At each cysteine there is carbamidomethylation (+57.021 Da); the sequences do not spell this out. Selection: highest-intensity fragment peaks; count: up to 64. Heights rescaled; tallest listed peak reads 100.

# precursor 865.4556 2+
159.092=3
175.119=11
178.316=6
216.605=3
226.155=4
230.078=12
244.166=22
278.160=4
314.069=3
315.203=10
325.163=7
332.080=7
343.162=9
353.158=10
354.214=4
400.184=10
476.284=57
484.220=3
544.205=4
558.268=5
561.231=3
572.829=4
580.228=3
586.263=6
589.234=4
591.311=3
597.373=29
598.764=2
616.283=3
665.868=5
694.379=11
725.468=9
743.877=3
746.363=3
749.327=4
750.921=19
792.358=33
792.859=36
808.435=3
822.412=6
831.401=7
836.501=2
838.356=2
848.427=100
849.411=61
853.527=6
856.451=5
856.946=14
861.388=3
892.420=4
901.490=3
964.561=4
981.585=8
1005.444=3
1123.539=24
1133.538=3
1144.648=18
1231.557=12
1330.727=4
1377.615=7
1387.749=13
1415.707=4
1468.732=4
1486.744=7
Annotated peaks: W immonium at 159.092; y_2-H2O+ at 226.155; b_2+ at 230.078; y_2+ at 244.166; y_3+ at 315.203; b_3+ at 343.162; internal-QKP at 354.214; b_4+ at 400.184; b_9-H2O++ at 558.268; y_10++ at 572.829; b_5+ at 586.263; y_6+ at 597.373; y_11++ at 665.868; y_12++ at 694.379; y_7+ at 725.468; b_13++ at 743.877; b_6+ at 749.327; y_13++ at 750.921; y_14++ at 808.435; y_8-NH3+ at 836.501; y_8+ at 853.527; precursor-H2O++ at 856.451; precursor-NH3++ at 856.946; y_9-NH3+ at 964.561; y_9+ at 981.585; b_8+ at 1005.444; b_9+ at 1133.538; y_10+ at 1144.648; y_11+ at 1330.727; y_12+ at 1387.749; b_12+ at 1415.707; b_13-H2O+ at 1468.732; b_13+ at 1486.744
Best hit: NDLGWYQQKPGKAPK, 99%
Backbone bonds with an ion: 11 of 14; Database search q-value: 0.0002; Order not shown by the fragments: P10-K12, P14-K15

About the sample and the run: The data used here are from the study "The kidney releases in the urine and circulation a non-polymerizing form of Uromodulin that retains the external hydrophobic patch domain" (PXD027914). Species of origin: Homo sapiens. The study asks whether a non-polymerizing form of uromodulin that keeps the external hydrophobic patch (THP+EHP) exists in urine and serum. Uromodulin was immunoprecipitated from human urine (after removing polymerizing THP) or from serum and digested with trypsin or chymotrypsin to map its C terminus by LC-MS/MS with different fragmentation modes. Recorded for this sample: method: Orbitrap Fusion Lumos, trypsin digest, EThcD. Enzyme: trypsin. Fragment ions were generated by HCD.